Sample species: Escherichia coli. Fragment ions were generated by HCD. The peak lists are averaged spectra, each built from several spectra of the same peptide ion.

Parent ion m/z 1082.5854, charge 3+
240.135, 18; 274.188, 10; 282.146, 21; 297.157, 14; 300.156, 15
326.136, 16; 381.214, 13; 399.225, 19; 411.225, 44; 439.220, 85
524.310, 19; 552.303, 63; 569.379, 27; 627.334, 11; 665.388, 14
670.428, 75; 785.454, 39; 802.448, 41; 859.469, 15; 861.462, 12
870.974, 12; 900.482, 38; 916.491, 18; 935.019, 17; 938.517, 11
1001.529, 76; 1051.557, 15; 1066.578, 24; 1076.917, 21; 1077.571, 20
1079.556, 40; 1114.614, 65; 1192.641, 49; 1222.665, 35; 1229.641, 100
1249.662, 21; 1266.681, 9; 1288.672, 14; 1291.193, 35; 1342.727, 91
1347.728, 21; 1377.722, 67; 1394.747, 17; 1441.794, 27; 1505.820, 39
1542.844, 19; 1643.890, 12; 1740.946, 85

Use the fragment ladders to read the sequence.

The precursor appears at m/z 1082.5854 with charge 3+; its neutral mass is 3244.734 Da.

y fragments, read from the C-terminus, starting with one water and one proton (19.018):
y2 274.188: +255.170 = tentatively R + V, order unknown
y? 569.379: +295.191 = residues not identified by this step
y? 670.428: +101.049 = T
y? 785.454: +115.026 = D
y? 900.482: +115.028 = D
y? 1001.529: +101.047 = T
y? 1114.614: +113.085 = L/I
y? 1229.641: +115.027 = D
y? 1342.727: +113.086 = L/I
y? 1441.794: +99.067 = V
y? 1542.844: +101.050 = T
y? 1643.890: +101.046 = T
y? 1740.946: +97.056 = P
Remainder from the last y ion to MH+: 1504.80 = residues not identified by this step

b series, N-terminal end first, starting from the mass of a proton (1.007):
b? 326.136: +325.129 = residues not identified by this step
b? 439.220: +113.084 = L/I
b? 552.303: +113.083 = L/I
b? 665.388: +113.085 = L/I
b? 802.448: +137.060 = H
b? 859.469: +57.021 = G
b? 916.491: +57.022 = G
b? 1079.556: +163.065 = Y
b? 1192.641: +113.085 = L/I
b? 1249.662: +57.021 = G
b? 1377.722: +128.060 = Q
b? 1505.820: +128.098 = K

These steps get as far as [325.129]LLLHGGYLGQKPTTVLDLTDDT[295.191][255.170], leaving the gaps open. Each L may be isoleucine.

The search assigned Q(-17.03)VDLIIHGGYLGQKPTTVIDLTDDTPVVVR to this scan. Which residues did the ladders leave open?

325.129 = Q(-17.03)VD (calculated 325.127)
295.191 = PVV (calculated 295.190)
255.170 = VR (calculated 255.170)
Its calculated mass is 3244.734 Da, and the precursor gives 3244.734.

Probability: 0.99
Marked peaks: 1229.641 is y11+, 1342.727 is y12+, 439.220 is b4+, 1740.946 is y16+, 1001.529 is y9+, 670.428 is y6+, 1377.722 is b13+, 1114.614 is y10+, 552.303 is b5+, 1192.641 is b11+, 411.225 is a4+, 802.448 is b7+, 1079.556 is b10+, 785.454 is y7+, 1505.820 is b14+, 900.482 is y8+, 1291.193 is y24++, 1222.665 is y23++, 1441.794 is y13+, 569.379 is y5+, 1066.578 is b20++, 1076.917 is prec-NH3+++, 1347.728 is y25++, 1249.662 is b12+, 282.146 is int. PTT-H2O, 399.225 is int. PTTV, 1542.844 is y14+, 524.310 is a5+, 916.491 is b9+, 935.019 is y17++, 326.136 is b3+, 859.469 is b8+, 300.156 is int. PTT, 1051.557 is a10+, 665.388 is b6+, 1288.672 is b24++, 1643.890 is y15+, 870.974 is y16++, 627.334 is int. PTTVID, 274.188 is y2+